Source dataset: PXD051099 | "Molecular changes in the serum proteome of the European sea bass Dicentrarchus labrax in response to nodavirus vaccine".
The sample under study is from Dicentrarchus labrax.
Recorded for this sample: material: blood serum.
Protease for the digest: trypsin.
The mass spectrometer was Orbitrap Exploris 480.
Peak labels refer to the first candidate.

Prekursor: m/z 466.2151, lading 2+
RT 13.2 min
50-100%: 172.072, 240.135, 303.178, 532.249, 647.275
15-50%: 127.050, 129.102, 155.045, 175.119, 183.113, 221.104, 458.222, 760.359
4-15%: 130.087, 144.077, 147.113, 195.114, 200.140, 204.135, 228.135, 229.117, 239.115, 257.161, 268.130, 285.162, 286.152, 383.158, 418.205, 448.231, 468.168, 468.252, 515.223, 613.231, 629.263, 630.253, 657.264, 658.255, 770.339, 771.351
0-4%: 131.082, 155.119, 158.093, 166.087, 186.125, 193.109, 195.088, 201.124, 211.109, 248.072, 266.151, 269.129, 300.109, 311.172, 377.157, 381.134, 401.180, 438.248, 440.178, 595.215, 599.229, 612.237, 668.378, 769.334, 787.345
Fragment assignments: y1 = 175.119 | y2 = 303.178 | y3 = 418.205 | y4 = 532.249 | y5 = 647.275 | y6 = 760.359 | b2 = 172.072 | y1-NH3 = 158.093 | y2-NH3 = 286.152 | y3-NH3 = 401.180 | y4-NH3 = 515.223 | y5-NH3 = 630.253 | b2-NH3 = 155.045 | b3-NH3 = 268.130 | b4-NH3 = 383.158 | a2 = 144.077 | a3 = 257.161 | int NI-CO = 200.140 | int ID-CO = 201.124 | int NI = 228.135 | int ID = 229.117
Proposed peptide: GNIDNDQR, secure, 99%
Mods: none; Chemical formula: C35H58N14O16; Calculated mass: 930.4155 Da; Precursor error: +0.1 ppm; Matched intensity: 62%; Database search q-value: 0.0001; Organism: Dicentrarchus labrax